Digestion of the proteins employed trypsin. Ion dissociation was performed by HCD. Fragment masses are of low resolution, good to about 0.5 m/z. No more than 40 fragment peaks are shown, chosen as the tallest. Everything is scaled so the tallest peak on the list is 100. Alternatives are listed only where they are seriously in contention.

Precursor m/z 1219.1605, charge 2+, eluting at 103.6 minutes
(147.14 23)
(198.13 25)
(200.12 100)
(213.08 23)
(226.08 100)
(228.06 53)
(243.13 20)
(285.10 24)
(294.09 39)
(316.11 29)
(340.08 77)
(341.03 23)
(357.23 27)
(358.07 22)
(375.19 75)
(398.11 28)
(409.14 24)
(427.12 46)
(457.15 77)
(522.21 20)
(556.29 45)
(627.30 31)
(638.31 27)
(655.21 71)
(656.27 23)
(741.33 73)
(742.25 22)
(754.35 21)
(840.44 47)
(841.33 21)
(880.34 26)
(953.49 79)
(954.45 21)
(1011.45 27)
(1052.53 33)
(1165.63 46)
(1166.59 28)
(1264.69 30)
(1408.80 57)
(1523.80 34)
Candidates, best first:
* NLFPQNSLDGSVLVLVNAVYFK: 99%
Formula: C114H177N27O32; Theoretical neutral mass: 2436.3053 Da; Error: +0.5 ppm; Matched intensity: 61%; Backbone bonds with an ion: 15 of 21
Assigned peaks: y1 (147.14); y2 (294.09); y3 (457.15); y4 (556.29); y5 (627.30); y6 (741.33); y7 (840.44); y8 (953.49); y9 (1052.53); y10 (1165.63); y11 (1264.69); y13 (1408.80); y14 (1523.80); b2 (228.06); b3 (375.19); b3-H2O (357.23); b9-H2O (1011.45); a2 (200.12); y6 isotope (742.25); y7 isotope (841.33); y8 isotope (954.45); y10 isotope (1166.59)